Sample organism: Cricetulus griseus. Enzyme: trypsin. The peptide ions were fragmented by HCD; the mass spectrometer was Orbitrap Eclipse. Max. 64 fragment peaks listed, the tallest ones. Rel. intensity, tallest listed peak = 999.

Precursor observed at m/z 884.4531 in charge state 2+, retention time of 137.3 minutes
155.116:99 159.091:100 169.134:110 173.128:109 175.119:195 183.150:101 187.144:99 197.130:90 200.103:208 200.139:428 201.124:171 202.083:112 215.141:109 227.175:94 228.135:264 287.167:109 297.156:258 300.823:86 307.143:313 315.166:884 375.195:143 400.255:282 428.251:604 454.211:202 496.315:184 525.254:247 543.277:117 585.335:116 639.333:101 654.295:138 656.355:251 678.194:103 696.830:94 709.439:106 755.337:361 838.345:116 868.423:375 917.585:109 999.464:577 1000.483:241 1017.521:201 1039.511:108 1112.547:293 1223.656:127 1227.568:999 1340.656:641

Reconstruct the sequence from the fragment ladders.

Neutral precursor mass: 1766.892 Da, from m/z 884.4531 at charge 2+.

y series, read from the C-terminus, starting from water plus a proton (19.018):
y2 307.143: +288.125 = a gap consistent with C(+57.02) + K
y3 454.211: +147.068 = F
y4 525.254: +71.043 = A
y5 654.295: +129.041 = E
y6 755.337: +101.042 = T
y7 868.423: +113.086 = L/I
y8 999.464: +131.041 = M
y9 1112.547: +113.083 = L/I
y10 1227.568: +115.021 = D
y11 1340.656: +113.088 = L/I
Gap between the last y ion and the whole peptide (MH+): 427.24 = an unread stretch

Reading from the N-terminal end, the b series starts at a proton (1.007):
b2 201.124: +200.117 = a gap consistent with L/I + S, or T + V
b3 315.166: +114.042 = N
b4 428.251: +113.085 = L/I
b6 656.355: +228.104 = a gap consistent with D + L/I, or E + V, or M + P, or N + N

From these steps alone: [gap 200.117]NLLDLMLTEAF[gap 288.125]. Read L as L or I.

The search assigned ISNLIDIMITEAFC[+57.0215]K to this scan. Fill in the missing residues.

The gap of 200.117 is IS, calculated 200.116.
The gap of 288.125 is C[+57.0215]K, calculated 288.126.
Calculated mass 1766.895 Da; observed 1766.892 Da.

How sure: near certain
Annotated peaks: 307.143 [y2+]; 454.211 [y3+]; 525.254 [y4+]; 654.295 [y5+]; 755.337 [y6+]; 868.423 [y7+]; 999.464 [y8+]; 1112.547 [y9+]; 1227.568 [y10+]; 1340.656 [y11+]; 201.124 [b2+]; 315.166 [b3+]; 428.251 [b4+]; 656.355 [b6+]; 297.156 [b3-H2O+]; 639.333 [b6-NH3+]; 173.128 [a2+]; 287.167 [a3+]; 400.255 [a4+]; 187.144 [int IT-CO]; 197.130 [int IT-H2O]; 200.139 [int NL-CO]; 202.083 [int SN]; 215.141 [int IT]; 227.175 [int LI]; 228.135 [int NL]